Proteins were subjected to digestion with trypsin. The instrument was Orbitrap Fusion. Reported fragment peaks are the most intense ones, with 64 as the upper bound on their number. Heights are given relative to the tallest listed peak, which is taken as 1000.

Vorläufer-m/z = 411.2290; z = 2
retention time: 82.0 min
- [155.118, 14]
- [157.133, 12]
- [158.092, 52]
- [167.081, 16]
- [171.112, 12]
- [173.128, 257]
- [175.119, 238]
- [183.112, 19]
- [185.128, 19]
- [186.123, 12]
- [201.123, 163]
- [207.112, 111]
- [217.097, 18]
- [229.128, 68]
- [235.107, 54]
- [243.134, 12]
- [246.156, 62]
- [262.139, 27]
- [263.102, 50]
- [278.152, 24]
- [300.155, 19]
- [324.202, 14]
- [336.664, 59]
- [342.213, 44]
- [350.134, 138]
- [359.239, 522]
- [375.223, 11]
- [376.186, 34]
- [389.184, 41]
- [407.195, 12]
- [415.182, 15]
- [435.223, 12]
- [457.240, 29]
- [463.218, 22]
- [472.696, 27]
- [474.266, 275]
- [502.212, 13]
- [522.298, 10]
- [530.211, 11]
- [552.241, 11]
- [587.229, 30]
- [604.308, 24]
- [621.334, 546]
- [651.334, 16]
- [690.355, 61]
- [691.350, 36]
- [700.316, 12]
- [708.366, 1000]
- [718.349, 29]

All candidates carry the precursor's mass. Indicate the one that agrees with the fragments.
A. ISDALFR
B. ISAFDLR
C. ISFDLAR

Result: C, ISFDLAR. Count of matched b and y ions: 4 for A, 4 for B and 8 for C.

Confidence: 99%
Assigned peaks: 157.13 is internal LA-CO, 158.09 is y1-NH3, 173.13 is a2, 175.12 is y1, 183.11 is b2-H2O, 185.13 is internal LA, 201.12 is b2, 207.11 is internal SF-CO, 217.10 is internal SF-H2O, 229.13 is y2-NH3, 235.11 is internal SF, 246.16 is y2, 263.10 is internal FD, 300.16 is internal DLA, 342.21 is y3-NH3, 350.13 is internal SFD, 359.24 is y3, 376.19 is internal FDL, 435.22 is a4, 457.24 is y4-NH3, 463.22 is b4, 474.27 is y4, 604.31 is y5-NH3, 621.33 is y5, 690.36 is y6-H2O, 708.37 is y6